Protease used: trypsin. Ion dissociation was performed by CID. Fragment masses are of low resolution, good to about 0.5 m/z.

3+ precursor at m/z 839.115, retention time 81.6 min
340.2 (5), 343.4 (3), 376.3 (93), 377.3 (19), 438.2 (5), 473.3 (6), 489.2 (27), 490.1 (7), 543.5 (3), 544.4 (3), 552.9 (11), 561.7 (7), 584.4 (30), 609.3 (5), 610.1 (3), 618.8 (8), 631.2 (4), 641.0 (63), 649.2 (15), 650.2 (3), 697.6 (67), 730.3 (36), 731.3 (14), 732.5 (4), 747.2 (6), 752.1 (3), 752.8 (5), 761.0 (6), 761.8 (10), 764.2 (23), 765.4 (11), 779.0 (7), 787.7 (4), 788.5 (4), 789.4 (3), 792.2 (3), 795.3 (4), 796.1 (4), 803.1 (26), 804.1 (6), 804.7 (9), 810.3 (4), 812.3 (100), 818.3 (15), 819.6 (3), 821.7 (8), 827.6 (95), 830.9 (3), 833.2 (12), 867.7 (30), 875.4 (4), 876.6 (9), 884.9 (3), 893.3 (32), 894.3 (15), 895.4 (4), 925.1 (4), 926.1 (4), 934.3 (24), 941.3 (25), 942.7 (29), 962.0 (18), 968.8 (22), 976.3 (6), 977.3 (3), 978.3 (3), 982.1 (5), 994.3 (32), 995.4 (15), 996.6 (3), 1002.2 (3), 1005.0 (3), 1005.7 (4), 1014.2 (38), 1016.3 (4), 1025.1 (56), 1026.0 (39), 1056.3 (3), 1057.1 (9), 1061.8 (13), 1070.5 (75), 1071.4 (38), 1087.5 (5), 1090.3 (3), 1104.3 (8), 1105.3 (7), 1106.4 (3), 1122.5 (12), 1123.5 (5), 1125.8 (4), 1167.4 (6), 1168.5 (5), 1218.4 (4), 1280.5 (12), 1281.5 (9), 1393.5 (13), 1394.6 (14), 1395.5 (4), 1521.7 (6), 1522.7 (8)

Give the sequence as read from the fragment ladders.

The precursor at m/z 839.115, charge 3+, has a neutral mass of 2514.323 Da.

y ladder, read from the C-terminal end, beginning with water plus a proton (19.018):
y1 376.3: +357.3 = K(+229.16)
y2 489.2: +112.9 = L/I
y3 649.2: +160.0 = C(+57.02)
y4 764.2: +115.0 = D
y5 893.3: +129.1 = E
y6 994.3: +101.0 = T
y7 1122.5: +128.2 = Q
Step from the final y ion to the whole peptide (MH+): 1392.8 = a stretch that the mass alone does not identify

From the N-terminus, the b series, with one proton (1.007) as its origin:
b(n) 730.3: +729.3 = a stretch that the mass alone does not identify
b(n) 827.6: +97.3 = P
b(n) 941.3: +113.7 = N
b(n) 1167.4: +226.1 = maybe E + P, or L/I + L/I; order not shown
b(n) 1280.5: +113.1 = L/I
b(n) 1393.5: +113.0 = L/I
b(n) 1521.7: +128.2 = Q

Result: [729.3 Da]PN[226.1 Da]LLQTEDC[Carbamidomethyl]LK[TMT6plex], incomplete where a mass is shown. I and L are not distinguished.

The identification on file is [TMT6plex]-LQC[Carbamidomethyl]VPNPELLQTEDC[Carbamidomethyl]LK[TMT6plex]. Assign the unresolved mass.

[TMT6plex]-LQC[Carbamidomethyl]V accounts for the 729.3 gap (calc. 729.405).
PE accounts for the 226.1 gap (calc. 226.095).
Total: 2514.323 Da calculated, 2514.323 Da from the precursor.

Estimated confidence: 99%
Fragment assignments:
376.3 y1
377.3 y1 isotope
489.2 y2
490.1 y2 isotope
584.4 b8^2
641.0 b9^2
649.2 y3
650.2 y3 isotope
697.6 b10^2
730.3 b4
731.3 b4 isotope
761.8 b11^2
764.2 y4
803.1 b12-H2O^2
810.3 b5-NH3
812.3 b12^2
827.6 b5
833.2 prec-H2O^3
875.4 y5-H2O
876.6 b13^2
893.3 y5
894.3 y5 isotope
941.3 b6
942.7 y14^2
976.3 y6-H2O
994.3 y6
995.4 y6 isotope
1014.2 b15^2
1070.5 b16^2
1104.3 y7-H2O
1105.3 y7-H2O isotope
1122.5 y7
1123.5 y7 isotope
1167.4 b8
1168.5 b8 isotope
1280.5 b9
1281.5 b9 isotope
1393.5 b10
1394.6 b10 isotope
1521.7 b11